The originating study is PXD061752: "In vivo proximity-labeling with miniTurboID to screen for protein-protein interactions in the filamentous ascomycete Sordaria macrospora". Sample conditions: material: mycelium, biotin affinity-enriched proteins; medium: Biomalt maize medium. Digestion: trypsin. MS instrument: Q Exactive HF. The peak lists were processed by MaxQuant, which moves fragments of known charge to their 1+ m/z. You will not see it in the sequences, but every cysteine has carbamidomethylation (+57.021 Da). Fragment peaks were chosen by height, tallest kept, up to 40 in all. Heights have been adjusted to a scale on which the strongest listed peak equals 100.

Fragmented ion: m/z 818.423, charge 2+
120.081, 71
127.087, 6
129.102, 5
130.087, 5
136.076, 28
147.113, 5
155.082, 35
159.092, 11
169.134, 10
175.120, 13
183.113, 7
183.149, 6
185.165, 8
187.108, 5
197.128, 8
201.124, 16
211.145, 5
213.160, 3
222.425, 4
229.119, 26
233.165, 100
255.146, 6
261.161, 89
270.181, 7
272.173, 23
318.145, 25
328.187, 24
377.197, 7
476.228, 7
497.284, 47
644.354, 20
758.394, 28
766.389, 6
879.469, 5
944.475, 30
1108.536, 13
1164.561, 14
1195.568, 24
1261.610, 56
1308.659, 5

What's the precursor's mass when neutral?
Neutral mass = 2 × (m/z − 1.00728) = 1634.831 Da.

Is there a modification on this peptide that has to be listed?
Modifications to report: none.

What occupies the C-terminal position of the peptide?
R, that is, arginine.

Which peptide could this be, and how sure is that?
LDVISNDLFIEAMR
ID confidence: very high

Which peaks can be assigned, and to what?
y(1) 175.120
y(3) 377.197
y(6) 766.389
y(7) 879.469
y(9) 1108.536
y(10) 1195.568
y(11) 1308.659
b(2) 229.119
b(3) 328.187
a(2) 201.124
Imm-F 120.081

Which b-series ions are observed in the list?
b2 and b3.